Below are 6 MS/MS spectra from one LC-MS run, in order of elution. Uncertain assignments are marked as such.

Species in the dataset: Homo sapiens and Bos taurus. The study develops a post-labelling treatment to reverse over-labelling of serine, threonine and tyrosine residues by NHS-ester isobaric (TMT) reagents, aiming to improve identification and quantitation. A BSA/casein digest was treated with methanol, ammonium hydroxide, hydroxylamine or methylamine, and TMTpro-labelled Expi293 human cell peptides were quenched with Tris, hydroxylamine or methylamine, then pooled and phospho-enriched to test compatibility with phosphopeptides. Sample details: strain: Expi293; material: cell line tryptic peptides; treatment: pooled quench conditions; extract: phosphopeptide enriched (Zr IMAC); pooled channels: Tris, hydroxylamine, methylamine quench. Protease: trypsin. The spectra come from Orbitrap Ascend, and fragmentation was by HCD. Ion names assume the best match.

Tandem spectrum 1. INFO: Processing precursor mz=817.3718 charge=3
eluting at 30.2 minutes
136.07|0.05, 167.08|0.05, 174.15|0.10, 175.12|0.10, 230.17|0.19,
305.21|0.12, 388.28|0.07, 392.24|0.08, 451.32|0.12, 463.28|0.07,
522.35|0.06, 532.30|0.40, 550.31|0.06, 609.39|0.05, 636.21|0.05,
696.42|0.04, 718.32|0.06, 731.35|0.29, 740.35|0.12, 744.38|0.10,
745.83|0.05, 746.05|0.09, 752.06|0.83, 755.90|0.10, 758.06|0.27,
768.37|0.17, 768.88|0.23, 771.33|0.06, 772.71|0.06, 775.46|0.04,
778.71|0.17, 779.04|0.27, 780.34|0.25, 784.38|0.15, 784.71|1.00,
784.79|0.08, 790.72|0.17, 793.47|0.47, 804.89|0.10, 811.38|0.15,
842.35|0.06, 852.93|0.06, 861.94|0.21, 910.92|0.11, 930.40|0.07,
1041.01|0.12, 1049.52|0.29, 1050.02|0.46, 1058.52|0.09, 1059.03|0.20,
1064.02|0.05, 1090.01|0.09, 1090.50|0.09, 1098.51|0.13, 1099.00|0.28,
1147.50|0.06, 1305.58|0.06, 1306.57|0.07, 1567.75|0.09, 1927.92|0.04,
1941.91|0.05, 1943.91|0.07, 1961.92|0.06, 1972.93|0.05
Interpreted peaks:
y1: 451.32
y2: 522.35
y3: 609.39
y4: 696.42
y5: 793.47
y11^2: 804.89
y13^2: 910.92
b1: 392.24
b2: 463.28
b5: 842.35
b10^2: 745.83
y5-H2O: 775.46
y11-H3PO4^2: 755.90
y13-H3PO4^2: 861.94
b3-H3PO4: 532.30
b5-H3PO4: 744.38
b11-H3PO4^2: 780.34
precursor-H3PO4^3: 784.71
precursor-H2O^3: 811.38
immonium Y: 136.07
cleaved tag: 305.21
Proposed sequence: [TMTpro]-SAS[Phospho]PDYNRTNS[Phospho]PSSAK[TMTpro]
P(correct): 98%
Error: -9.7 ppm

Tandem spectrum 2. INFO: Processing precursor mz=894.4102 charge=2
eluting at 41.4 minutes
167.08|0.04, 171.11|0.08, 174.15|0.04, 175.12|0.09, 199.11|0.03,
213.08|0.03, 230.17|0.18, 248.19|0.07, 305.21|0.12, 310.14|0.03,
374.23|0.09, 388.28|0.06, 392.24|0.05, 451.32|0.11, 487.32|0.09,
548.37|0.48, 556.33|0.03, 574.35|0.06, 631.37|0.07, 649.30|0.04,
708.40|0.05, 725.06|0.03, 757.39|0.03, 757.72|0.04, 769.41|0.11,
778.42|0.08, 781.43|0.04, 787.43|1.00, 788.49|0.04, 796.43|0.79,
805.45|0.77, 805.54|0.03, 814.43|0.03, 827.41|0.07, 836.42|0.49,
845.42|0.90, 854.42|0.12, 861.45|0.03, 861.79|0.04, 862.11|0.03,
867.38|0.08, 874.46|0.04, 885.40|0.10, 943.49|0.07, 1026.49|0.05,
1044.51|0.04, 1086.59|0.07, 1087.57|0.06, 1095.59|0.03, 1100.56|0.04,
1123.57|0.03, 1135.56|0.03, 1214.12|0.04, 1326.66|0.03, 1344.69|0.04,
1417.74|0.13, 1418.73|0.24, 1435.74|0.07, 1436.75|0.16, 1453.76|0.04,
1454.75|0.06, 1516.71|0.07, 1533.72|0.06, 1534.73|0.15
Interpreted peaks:
y1: 451.32
y2: 548.37
y3: 708.40
y4: 805.45
b1: 392.24
y5-H3PO4: 874.46
b2-H2O: 487.32
b3-H3PO4: 574.35
b4-H3PO4: 631.37
precursor-H3PO4^2: 845.42
precursor-H2O^2: 885.40
cleaved tag: 305.21
Proposed sequence: [TMTpro]-SLS[Phospho]GSS[Phospho]PC[Carbamidomethyl]PK[TMTpro]
P(correct): 80%
Close rivals: [TMTpro]-S[Phospho]LSGSS[Phospho]PC[Carbamidomethyl]PK[TMTpro] (prob. 10%)
The fragments leave the site open.

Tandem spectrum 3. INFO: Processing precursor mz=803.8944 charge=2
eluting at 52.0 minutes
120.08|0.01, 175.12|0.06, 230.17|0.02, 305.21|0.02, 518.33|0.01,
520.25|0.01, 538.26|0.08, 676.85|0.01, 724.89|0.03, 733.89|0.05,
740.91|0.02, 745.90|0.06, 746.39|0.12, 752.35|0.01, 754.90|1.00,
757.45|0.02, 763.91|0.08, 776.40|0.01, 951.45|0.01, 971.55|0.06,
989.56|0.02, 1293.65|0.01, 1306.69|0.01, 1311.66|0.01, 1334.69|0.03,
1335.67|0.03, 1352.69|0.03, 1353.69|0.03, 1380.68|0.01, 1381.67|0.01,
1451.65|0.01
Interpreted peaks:
y1: 175.12
y4: 538.26
y6: 752.35
b2: 518.33
y4-H2O: 520.25
b5-H3PO4: 757.45
b7-H3PO4: 971.55
b10-H3PO4: 1334.69
precursor-H3PO4^2: 754.90
immonium F: 120.08
cleaved tag: 305.21
Proposed sequence: [TMTpro]-GRLGS[Phospho]VDSFER
P(correct): 90%
Error: -5.9 ppm

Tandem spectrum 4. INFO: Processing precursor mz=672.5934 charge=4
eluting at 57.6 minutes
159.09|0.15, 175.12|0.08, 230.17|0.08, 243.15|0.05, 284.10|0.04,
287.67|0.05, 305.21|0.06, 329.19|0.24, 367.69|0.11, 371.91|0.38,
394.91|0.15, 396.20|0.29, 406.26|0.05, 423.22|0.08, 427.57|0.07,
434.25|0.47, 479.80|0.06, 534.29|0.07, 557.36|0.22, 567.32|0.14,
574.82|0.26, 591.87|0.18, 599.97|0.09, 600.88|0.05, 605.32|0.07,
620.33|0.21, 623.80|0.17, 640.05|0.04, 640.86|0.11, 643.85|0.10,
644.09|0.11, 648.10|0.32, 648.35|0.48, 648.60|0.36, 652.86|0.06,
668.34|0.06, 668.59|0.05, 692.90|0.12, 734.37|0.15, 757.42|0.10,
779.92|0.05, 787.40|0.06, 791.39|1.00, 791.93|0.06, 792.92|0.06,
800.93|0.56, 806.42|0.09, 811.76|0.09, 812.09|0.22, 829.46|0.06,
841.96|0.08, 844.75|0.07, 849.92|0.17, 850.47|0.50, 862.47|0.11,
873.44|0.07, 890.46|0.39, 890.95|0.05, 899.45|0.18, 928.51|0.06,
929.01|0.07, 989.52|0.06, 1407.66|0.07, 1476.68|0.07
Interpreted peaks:
y1: 175.12
y3: 329.19
y4^2: 243.15
y7^2: 557.36
y7^3: 371.91
y8^2: 640.86
y8^3: 427.57
y12^2: 849.92
y13^2: 899.45
y13^3: 599.97
b1: 434.25
b2: 620.33
b3: 734.37
b4: 791.39
b5: 890.46
b6: 989.52
b10: 1407.66
y8-H3PO4^2: 591.87
y10-H3PO4^2: 692.90
y11-H3PO4^2: 757.42
y12-H3PO4^2: 800.93
y13-H3PO4^2: 850.47
y13-NH3^2: 890.95
y15-H3PO4^2: 928.51
b5-NH3: 873.44
b11-H3PO4: 1476.68
a1: 406.26
a5: 862.47
precursor-H3PO4^4: 648.10
precursor-NH3^4: 668.34
immonium W: 159.09
cleaved tag: 305.21
precursor-H3PO4^4+i: 648.35
precursor-H3PO4^4+2i: 648.60
precursor-NH3^4+i: 668.59
y15-H3PO4^2+i: 929.01
Proposed sequence: [TMTpro]-EWNGVVSESDS[Phospho]PVK[TMTpro]RPGR
P(correct): 98%
Error: -10.4 ppm

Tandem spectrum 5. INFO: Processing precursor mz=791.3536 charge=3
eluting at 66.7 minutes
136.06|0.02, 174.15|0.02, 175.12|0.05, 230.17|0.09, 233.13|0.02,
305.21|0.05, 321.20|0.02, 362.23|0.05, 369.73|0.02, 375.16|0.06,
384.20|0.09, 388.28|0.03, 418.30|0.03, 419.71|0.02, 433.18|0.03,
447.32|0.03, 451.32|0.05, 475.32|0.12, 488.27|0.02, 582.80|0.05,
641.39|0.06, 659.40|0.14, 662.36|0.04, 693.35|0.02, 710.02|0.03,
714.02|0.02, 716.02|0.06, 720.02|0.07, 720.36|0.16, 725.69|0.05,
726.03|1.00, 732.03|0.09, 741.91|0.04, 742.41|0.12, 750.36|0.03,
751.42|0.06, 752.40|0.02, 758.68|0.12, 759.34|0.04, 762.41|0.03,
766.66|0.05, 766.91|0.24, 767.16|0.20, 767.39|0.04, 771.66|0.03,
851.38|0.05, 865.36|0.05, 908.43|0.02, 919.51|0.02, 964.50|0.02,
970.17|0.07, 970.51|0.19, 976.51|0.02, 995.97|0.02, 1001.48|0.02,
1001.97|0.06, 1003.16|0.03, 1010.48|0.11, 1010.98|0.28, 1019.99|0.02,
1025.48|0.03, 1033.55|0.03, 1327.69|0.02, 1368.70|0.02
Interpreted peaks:
y1: 175.12
b1: 362.23
b2: 475.32
b4: 659.40
b6: 919.51
b7: 1033.55
y8-H3PO4: 865.36
y8-H3PO4^2: 433.18
b4-H2O: 641.39
a2: 447.32
precursor-H3PO4^3: 758.68
cleaved tag: 305.21
Proposed sequence: [TMTpro]-GLPSPYNMSSAPGSRS[Phospho]GS[Phospho]R
P(correct): 30%
Close rivals: [TMTpro]-GLPSPYNMSSAPGS[Phospho]RS[Phospho]GSR (prob. 30%); [TMTpro]-GLPSPYNMSSAPGS[Phospho]RSGS[Phospho]R (prob. 25%); another sequence or form (prob. 15%)
The fragments leave the site open.

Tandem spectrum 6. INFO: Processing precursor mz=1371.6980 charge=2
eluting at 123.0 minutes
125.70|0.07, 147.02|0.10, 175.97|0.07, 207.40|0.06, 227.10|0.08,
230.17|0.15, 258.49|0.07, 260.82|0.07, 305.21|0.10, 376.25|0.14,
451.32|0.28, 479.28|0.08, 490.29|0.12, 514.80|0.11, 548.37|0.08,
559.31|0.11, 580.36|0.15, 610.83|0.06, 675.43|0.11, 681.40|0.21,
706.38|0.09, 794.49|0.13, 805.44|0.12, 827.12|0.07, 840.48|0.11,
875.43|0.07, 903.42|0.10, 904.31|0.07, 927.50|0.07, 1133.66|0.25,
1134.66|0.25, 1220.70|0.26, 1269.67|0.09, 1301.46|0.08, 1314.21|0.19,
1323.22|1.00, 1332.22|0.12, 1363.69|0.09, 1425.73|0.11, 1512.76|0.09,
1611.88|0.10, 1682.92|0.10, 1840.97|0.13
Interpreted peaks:
y1: 451.32
y2: 580.36
y3: 681.40
y4: 794.49
y7: 1133.66
y8: 1220.70
b1: 376.25
b2: 490.29
b5: 903.42
b3-H3PO4: 559.31
b4-H3PO4: 706.38
b5-H3PO4: 805.44
a5: 875.43
cleaved tag: 305.21
y7+i: 1134.66
Proposed sequence: [TMTpro]-ANS[Phospho]FVGTAQYVSPELLTEK[TMTpro]
P(correct): 99%
Error: -13.1 ppm